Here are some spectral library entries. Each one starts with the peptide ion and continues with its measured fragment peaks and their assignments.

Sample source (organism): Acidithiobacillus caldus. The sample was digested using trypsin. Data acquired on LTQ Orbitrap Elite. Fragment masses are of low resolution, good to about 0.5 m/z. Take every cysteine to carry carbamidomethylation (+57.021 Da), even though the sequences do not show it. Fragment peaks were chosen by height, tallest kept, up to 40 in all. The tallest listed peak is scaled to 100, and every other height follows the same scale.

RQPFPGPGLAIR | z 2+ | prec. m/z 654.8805
268.1 8 b2-NH3
285.1 7 b2
475.8 6 b9++
497.3 8
511.3 7
511.8 7
529.3 12 b4 or y5
530.3 9
567.9 13
568.4 11
570.4 10
570.8 11
626.4 15 y6 or b5
627.4 10
637.3 15
637.8 12
638.5 8
645.9 26 parent-H2O++
646.4 100
646.9 41
763.5 6
780.5 36 y8
781.5 16 y8 M+1
837.5 9 b8
852.4 10
875.4 11
927.6 5 y9
950.6 10 b9
1021.6 13 b10
1022.6 7 b10 M+1
1024.6 63 y10
1025.6 36 y10 M+1
1095.5 18
1106.6 13 a11
1107.7 7
1134.7 33 b11
1135.7 25
1136.7 6
1152.7 25 y11
1153.7 15 y11 M+1
Certainty: 99%

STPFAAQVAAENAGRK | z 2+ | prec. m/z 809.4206
316.1 4
387.1 6
417.2 4
468.3 5
469.2 5
539.2 6
540.2 5
545.3 15 y5
546.3 5 y5 M+1
557.3 5 b6-H2O
593.3 5 y12++
614.4 5
642.3 4
651.3 4
674.3 8 y6
685.3 5 b7-H2O
688.3 13
706.8 9 y14-H2O++ or y14-NH3++
707.3 9
715.4 100 y14++
715.9 80
716.4 34
745.4 22 y7
746.3 8 y7 M+1
766.4 10 y15++
800.4 16 parent-H2O++
800.9 18
801.4 9
816.4 17 y8
817.4 9 y8 M+1
915.5 25 y9
916.5 12 y9 M+1
1043.5 18 y10
1044.6 11 y10 M+1
1114.6 17 y11
1115.6 6 y11 M+1
1185.5 9 y12
1186.5 4 y12 M+1
1332.7 3 y13
1429.7 4 y14
Certainty: 99%